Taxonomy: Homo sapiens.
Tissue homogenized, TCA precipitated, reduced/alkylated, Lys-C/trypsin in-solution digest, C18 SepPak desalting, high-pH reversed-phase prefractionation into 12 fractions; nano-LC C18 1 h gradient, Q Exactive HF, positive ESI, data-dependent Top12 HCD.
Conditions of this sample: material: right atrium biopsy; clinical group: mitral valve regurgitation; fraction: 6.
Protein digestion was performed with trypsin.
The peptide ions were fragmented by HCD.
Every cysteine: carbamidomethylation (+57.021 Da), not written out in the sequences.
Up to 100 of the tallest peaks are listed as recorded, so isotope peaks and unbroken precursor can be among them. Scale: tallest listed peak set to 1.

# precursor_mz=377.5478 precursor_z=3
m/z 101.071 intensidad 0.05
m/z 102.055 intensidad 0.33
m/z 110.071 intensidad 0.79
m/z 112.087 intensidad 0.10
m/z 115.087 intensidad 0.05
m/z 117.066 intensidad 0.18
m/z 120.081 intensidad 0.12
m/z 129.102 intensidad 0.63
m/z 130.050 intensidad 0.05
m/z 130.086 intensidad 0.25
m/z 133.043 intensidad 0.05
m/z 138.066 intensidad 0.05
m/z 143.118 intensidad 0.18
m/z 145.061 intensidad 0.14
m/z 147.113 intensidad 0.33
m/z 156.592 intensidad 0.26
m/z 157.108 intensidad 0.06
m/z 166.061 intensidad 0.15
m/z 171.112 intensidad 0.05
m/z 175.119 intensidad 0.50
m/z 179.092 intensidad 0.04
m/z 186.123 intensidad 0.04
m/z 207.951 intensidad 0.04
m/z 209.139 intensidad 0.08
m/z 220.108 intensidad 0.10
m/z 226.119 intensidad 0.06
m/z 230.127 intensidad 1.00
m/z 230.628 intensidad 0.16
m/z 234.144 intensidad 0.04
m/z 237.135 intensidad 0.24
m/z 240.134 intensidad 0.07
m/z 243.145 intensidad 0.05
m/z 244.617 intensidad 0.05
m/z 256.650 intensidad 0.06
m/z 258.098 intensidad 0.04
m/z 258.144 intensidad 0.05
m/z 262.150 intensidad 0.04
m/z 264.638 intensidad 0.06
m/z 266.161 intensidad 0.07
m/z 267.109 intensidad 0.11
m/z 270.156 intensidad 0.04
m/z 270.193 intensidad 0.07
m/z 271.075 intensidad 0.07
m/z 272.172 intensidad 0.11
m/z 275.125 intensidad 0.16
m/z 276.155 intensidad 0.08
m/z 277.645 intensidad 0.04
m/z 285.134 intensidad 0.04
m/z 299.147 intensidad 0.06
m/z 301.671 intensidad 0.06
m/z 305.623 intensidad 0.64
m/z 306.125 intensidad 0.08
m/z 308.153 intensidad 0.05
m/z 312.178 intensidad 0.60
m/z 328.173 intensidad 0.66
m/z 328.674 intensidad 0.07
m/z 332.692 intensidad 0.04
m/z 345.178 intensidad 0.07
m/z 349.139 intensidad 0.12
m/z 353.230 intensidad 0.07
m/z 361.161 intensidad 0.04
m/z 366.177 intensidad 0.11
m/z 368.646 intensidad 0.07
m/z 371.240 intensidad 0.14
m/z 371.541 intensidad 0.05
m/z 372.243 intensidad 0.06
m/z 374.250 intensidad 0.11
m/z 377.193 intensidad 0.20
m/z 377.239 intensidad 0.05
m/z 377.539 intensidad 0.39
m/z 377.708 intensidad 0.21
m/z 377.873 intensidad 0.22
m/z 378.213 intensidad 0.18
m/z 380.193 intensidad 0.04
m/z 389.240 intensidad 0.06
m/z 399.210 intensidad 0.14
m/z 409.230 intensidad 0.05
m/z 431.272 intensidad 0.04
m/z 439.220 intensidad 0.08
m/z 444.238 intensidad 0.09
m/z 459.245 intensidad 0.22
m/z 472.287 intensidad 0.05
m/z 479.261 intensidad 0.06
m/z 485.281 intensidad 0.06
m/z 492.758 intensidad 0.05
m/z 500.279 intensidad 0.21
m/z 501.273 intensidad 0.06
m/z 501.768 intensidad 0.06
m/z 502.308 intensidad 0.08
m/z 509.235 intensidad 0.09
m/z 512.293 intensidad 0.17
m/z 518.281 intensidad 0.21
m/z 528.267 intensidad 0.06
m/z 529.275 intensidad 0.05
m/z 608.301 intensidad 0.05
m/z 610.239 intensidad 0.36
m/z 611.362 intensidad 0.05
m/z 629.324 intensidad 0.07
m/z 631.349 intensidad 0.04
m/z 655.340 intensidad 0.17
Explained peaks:
| m/z | ion |
|---|---|
| 147.11 | y1 |
| 374.25 | y3 |
| 502.31 | y4 |
| 631.35 | y5 |
| 270.19 | b2 |
| 371.24 | b3 |
| 186.12 | b3 2+ |
| 500.28 | b4 |
| 629.32 | b5 |
| 492.76 | b8 2+ |
| 129.10 | y1-H2O |
| 130.09 | y1-NH3 |
| 485.28 | y4-NH3 |
| 243.15 | y4-NH3 2+ |
| 353.23 | b3-H2O |
| 472.29 | a4 |
| 371.54 | prec-H2O 3+ |
| 101.07 | imm Q |
| 102.06 | imm E |
| 112.09 | imm R-NH3 |
| 372.24 | b3 M+1 |
Proposed sequence: RLTEEQARK
Conf.: fairly high, 85%
Also possible: anything else, very low, 15%
Elemental formula: C46H83N17O16; Monoisotopic mass: 1129.6204 Da; Intensity explained: 20%; Neutral mass: 1129.622 Da